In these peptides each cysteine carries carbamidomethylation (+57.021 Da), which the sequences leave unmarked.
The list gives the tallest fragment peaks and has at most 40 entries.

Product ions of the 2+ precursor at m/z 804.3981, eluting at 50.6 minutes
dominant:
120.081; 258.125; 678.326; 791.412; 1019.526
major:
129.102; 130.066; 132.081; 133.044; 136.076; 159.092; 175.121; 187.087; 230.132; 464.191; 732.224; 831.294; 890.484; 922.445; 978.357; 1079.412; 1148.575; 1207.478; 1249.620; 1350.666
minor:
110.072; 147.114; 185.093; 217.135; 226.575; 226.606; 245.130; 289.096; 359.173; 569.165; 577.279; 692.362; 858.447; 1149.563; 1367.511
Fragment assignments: y1 +R 175.121, y3 +CE 464.191, y4 +L 577.279, y5 +T 678.326, y6 +I 791.412, y7 +V 890.484, y8 +E 1019.526, y9 +Q(deam) 1148.575, y10 +T 1249.620, y11 +T 1350.666, b2 +AW 258.125, b3 +T 359.173, a2 230.132, imm C(cam) 133.044, imm W 159.092
Best hit: AWTTQ(deam)EVITLCER (prob. 99%)
Calculated mass: 1606.7661 Da | Mass error: +9.7 ppm | Intensity explained: 47% | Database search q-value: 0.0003 | Observed mass: 1606.782 Da | Order not fixed by the main ion series: A1-W2, C11-E12

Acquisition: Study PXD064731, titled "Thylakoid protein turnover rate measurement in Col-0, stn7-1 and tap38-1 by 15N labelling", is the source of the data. Taxon: Arabidopsis thaliana. Conditions of this sample: strain: Col-0; genotype: wild type; treatment: 15N metabolic labelling. Proteins were subjected to digestion with trypsin. How were the spectra acquired? On Orbitrap Exploris 240, using HCD.